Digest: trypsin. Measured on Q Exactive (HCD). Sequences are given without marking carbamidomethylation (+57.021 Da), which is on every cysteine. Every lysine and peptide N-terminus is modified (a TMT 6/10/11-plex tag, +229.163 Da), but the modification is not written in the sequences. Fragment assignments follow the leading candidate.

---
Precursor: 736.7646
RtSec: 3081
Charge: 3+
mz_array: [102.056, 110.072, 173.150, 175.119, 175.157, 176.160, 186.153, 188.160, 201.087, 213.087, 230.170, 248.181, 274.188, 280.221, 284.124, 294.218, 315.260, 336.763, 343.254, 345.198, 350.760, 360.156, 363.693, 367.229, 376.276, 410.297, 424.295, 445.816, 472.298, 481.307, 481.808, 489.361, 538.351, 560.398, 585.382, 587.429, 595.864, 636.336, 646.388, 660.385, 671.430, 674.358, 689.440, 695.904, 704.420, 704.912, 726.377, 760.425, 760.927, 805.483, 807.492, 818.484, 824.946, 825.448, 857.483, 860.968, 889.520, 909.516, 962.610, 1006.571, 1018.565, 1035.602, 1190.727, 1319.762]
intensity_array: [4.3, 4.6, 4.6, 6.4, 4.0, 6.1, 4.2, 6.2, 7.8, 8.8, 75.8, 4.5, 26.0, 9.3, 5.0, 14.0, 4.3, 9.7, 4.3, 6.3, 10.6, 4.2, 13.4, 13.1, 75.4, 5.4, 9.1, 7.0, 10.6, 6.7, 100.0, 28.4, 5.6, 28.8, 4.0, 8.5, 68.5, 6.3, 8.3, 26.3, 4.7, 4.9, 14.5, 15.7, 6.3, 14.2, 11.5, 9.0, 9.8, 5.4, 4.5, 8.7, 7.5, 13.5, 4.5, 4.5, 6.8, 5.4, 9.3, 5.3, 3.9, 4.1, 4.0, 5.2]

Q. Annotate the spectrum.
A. {"b4^2": 481.81, "intact tag": 230.17, "y1": 376.28, "b6^2": 595.86, "y3": 560.40, "y2": 489.36, "b7^2": 660.39, "b8^2": 695.90, "y4": 689.44, "b1^2": 294.22, "b10^2 13C": 825.45, "b2^2": 350.76, "b9^2 13C": 760.93, "b4": 962.61, "b3^2": 424.30, "b9^2": 760.43, "y5": 818.48, "b1": 587.43, "int EA": 201.09, "b10^2": 824.95, "y6": 889.52, "b5^2": 538.35, "b7": 1319.76, "y4-H2O": 671.43, "imm(E)": 102.06, "b6": 1190.73, "y7": 1018.57}

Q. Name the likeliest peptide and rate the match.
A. KIFDIDEAEEAIK
Match probability: 99%

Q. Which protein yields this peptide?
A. Eukaryotic translation initiation factor 2 subunit 2 (Eif2s2, Q99L45), residues 87 to 99.